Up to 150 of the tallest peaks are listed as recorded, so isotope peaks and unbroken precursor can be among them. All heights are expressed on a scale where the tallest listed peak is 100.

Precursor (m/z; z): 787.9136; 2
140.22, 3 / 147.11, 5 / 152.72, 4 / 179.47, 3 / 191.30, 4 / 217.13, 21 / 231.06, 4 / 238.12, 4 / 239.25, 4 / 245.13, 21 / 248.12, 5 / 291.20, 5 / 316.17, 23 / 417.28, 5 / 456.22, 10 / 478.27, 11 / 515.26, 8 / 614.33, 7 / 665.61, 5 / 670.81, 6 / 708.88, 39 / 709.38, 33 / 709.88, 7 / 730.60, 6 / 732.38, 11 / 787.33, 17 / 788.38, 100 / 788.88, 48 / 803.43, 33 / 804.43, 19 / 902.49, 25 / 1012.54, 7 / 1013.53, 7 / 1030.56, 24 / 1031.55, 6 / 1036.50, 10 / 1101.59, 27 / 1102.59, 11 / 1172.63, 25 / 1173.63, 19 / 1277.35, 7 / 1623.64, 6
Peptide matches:
1. GTPFAAQVAAEDAAKK [0.99]
PTMs: none
Calculated mass: 1573.8100 Da
Precursor mass error: +1.7 ppm
Share of listed intensity explained: 62%
Bond coverage: 9 of 15
Organism: Bdellovibrio bacteriovorus
Neutral mass: 1573.813 Da
Order taken from the database: G1-T2, P3-F4, A10-D12, A13-K15
Marked peaks: 147.11 y1, 217.13 PF-CO internal, 238.12 b3-H2O, 245.13 PF internal, 316.17 PFA internal, 417.28 y4, 456.22 b5-H2O, 515.26 PFAAQ internal, 614.33 PFAAQV internal, 708.88 y14^2, 709.38 y14^2+i, 709.88 y14^2+2i, 732.38 y7, 803.43 y8, 804.43 y8+i, 902.49 y9, 1012.54 y10-H2O, 1013.53 y10-NH3, 1030.56 y10, 1031.55 y10+i, 1101.59 y11, 1102.59 y11+i, 1172.63 y12, 1173.63 y12+i

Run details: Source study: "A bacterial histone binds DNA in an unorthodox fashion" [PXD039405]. Conditions of this sample: organism: Bdellovibrio bacteriovorus; material: cells; extract: whole cell extract; method: Q Exactive, HCD, 120 min gradient. Digestion: trypsin. Acquired with HCD fragmentation.